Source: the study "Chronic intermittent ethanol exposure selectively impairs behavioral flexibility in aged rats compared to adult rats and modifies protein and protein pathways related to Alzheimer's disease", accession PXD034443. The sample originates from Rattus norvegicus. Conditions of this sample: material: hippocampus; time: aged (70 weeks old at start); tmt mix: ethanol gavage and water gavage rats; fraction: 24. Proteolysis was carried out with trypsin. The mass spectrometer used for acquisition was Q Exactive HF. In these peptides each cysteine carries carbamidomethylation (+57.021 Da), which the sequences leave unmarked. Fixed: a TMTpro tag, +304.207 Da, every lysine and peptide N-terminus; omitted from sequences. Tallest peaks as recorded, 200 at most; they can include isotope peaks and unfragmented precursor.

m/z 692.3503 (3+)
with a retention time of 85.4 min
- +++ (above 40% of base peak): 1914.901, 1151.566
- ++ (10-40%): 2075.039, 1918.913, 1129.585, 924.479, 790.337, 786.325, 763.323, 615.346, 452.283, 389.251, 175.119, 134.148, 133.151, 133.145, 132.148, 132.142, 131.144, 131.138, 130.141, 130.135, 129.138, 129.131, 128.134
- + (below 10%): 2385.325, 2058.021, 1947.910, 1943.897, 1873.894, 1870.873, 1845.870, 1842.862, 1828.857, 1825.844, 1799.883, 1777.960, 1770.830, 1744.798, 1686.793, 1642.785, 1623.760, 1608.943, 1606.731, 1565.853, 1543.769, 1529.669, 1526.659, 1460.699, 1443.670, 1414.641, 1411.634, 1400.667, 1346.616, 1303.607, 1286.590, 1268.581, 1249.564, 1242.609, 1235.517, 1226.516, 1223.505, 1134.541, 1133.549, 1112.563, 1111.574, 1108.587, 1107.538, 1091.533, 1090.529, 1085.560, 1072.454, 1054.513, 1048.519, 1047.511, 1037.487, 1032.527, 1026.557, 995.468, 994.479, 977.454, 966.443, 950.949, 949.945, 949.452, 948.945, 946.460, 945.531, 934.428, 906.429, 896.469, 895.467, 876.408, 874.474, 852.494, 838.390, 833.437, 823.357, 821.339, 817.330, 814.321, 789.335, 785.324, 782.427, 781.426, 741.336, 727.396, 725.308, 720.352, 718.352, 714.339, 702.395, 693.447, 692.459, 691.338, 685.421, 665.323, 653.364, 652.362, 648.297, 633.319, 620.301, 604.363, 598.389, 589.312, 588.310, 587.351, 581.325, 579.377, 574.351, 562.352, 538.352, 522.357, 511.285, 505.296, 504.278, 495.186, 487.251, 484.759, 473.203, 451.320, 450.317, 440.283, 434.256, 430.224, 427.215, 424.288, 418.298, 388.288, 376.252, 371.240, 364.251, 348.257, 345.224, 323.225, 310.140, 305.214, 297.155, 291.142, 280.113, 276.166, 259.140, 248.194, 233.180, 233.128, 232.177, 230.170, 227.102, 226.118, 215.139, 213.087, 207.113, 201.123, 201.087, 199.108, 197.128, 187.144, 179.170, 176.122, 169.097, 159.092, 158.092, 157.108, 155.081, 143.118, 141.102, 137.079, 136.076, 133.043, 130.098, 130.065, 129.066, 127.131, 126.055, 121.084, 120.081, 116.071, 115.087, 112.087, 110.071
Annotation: 175.119 y1, 276.166 y2, 389.251 y3, 504.278 y4, 633.319 y5, 720.352 y6, 833.437 y7, 1032.527 y9, 1129.585 y10, 1460.699 y13, 1623.760 y14, 452.283 b1, 615.346 b2, 946.460 b5, 1242.609 b8, 1686.793 b12, 1799.883 b13, 157.108 y1-H2O, 158.092 y1-NH3, 259.140 y2-NH3, 371.240 y3-H2O, 487.251 y4-NH3, 1111.574 y10-H2O, 1112.563 y10-NH3, 1249.564 y11-NH3, 1346.616 y12-NH3, 1443.670 y13-NH3, 1606.731 y14-NH3, 424.288 a1, 587.351 a2, 2075.039 precursor, 297.155 int PAQ, 495.186 int YPPD[+21.9819], 112.087 imm(R-NH3), 120.081 imm(F), 136.076 imm(Y), 305.214 intact tag, 127.131 reporter ion, 128.134 reporter ion, 129.131 reporter ion, 129.138 reporter ion, 130.135 reporter ion, 130.141 reporter ion, 131.138 reporter ion, 131.144 reporter ion, 132.142 reporter ion, 132.148 reporter ion, 133.145 reporter ion, 133.151 reporter ion, 134.148 reporter ion, 121.084 imm(F) isotope, 137.079 imm(Y) isotope, 176.122 y1 isotope
Match: FYPPDPAQLSEDITR + a sodium ion in place of a proton (+21.982 Da) (site open)
Posterior probability: 90%